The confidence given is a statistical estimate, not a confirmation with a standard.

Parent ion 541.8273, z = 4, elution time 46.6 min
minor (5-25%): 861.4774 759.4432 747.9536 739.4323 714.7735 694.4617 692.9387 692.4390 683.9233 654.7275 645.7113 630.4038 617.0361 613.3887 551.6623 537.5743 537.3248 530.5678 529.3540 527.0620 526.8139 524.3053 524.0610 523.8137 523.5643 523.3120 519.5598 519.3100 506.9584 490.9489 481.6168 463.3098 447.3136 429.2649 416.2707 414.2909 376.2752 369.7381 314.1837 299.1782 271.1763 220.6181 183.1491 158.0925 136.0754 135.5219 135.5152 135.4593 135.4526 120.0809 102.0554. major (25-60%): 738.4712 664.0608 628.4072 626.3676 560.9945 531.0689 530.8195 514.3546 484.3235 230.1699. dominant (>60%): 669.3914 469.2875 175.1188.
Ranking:
1) [TMT6plex]-SVLTEQGFK[TMT6plex]PIPVLR plus a sodium ion in place of a proton (+21.982 Da), site not determined | 90%
Measured neutral mass: 2163.280 Da
Fragment assignments:
- 120.0809: imm. F
- 158.0925: y1-17
- 175.1188: y1
- 230.1699: whole tag
- 271.1763: y2-17
- 416.2707: b2
- 484.3235: y4
- 529.3540: b3
- 537.3248: p-18(4+)
- 537.5743: p-17(4+)
- 628.4072: y9(2+)
- 630.4038: b4
- 683.9233: y10-17(2+)
- 692.4390: y10(2+)
- 692.9387: y10(2+) isotope
- 694.4617: y6
- 759.4432: y11-17(2+)

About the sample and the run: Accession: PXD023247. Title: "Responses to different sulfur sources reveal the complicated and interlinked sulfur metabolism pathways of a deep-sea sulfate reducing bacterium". This one is from Oceanidesulfovibrio marinus. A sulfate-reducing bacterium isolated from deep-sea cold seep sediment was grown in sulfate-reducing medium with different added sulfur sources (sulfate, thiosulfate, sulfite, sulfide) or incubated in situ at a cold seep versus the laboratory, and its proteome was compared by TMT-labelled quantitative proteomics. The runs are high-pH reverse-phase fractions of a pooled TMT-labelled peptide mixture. Sample conditions: run type: fraction series; strain: CS1; material: cells. Proteolysis: trypsin. Instrument and fragmentation method: Q Exactive Plus, HCD.